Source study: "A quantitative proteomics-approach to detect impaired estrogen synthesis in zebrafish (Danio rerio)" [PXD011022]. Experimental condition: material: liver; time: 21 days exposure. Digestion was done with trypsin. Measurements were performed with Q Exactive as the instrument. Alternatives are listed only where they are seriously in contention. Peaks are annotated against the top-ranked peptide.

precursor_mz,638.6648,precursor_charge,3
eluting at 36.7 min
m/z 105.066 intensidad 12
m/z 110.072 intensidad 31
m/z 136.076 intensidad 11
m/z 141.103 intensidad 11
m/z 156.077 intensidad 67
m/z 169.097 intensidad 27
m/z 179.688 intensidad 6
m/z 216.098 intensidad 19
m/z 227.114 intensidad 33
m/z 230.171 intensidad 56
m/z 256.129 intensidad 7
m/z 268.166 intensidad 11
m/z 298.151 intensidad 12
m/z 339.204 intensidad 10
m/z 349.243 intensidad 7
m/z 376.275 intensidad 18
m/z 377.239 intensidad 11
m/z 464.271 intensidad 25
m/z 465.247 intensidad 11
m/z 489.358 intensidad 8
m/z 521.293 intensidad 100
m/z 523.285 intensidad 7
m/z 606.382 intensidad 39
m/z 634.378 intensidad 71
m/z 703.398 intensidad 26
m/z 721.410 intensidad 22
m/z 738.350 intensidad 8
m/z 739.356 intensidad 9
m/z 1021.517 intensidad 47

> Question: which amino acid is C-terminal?
Histidine, written H.

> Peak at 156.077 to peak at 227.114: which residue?
Gap 71.037: alanine (A), residue mass 71.037.

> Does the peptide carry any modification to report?
Yes, it has a TMT 6/10/11-plex tag on the N-terminus.

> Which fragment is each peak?
156.077 = y_1; 227.114 = y_2; 298.151 = y_3; 377.239 = b_1; 464.271 = b_2; 521.293 = b_3; 634.378 = b_4; 721.410 = b_5; 1021.517 = b_8; 703.398 = b_5-H2O; 349.243 = a_1; 606.382 = a_4; 141.103 = int(PA-CO); 169.097 = int(PA); 216.098 = int(SQ); 256.129 = int(SPA); 268.166 = int(PAV); 339.204 = int(PAVA); 110.072 = immonium H; 230.171 = cleaved tag

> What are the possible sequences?
* [+229.1629]-FSGISQGDLAGSPAVAAH, 99%

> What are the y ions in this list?
y1, y2 and y3.

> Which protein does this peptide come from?
Myoglobin (mb, Q6VN46), residues 43 to 60.

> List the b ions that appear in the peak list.
b1, b2, b3, b4, b5 and b8.